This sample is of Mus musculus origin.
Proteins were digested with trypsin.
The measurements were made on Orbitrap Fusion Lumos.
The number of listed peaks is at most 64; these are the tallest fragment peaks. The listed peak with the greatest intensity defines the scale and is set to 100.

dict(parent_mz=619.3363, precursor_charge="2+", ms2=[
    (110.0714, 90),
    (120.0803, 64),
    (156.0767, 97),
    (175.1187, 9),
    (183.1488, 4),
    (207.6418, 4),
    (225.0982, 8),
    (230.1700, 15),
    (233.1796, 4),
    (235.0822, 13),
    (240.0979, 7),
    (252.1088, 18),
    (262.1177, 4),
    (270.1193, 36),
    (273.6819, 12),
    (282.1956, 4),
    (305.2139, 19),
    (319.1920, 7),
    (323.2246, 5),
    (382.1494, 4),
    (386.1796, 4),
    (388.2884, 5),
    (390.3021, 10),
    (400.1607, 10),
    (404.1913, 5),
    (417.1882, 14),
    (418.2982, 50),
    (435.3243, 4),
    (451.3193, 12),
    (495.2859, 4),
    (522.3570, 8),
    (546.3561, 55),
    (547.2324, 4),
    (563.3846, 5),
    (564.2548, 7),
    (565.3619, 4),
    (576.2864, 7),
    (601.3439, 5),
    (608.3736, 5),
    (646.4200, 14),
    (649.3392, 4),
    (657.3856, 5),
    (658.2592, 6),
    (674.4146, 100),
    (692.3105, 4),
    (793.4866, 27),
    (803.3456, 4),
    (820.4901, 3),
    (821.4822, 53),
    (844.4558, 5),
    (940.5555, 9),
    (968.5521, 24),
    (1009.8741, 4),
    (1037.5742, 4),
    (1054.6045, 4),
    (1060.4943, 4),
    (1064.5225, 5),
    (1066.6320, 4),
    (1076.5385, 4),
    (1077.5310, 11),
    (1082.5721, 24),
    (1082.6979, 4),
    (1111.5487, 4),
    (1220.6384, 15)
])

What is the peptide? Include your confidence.
[+304.2071]-LQQFFNH
Reliability: 99%

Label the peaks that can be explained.
H immonium = 110.07 | F immonium = 120.08 | y1 = 156.08 | y2-18 = 252.11 | int FN = 262.12 | y2 = 270.12 | whole tag = 305.21 | a1 = 390.30 | y3-17 = 400.16 | int QQF = 404.19 | y3 = 417.19 | b1 = 418.30 | b2 = 546.36 | y4-17 = 547.23 | y4 = 564.25 | a3 = 646.42 | b3-17 = 657.39 | b3 = 674.41 | y5 = 692.31 | a4 = 793.49 | y6-17 = 803.35 | b4 = 821.48 | a5 = 940.56 | b5 = 968.55

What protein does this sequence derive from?
Myosin-2 (Myh2, G3UW82), residues 488 to 494 (shared; other genes: 7).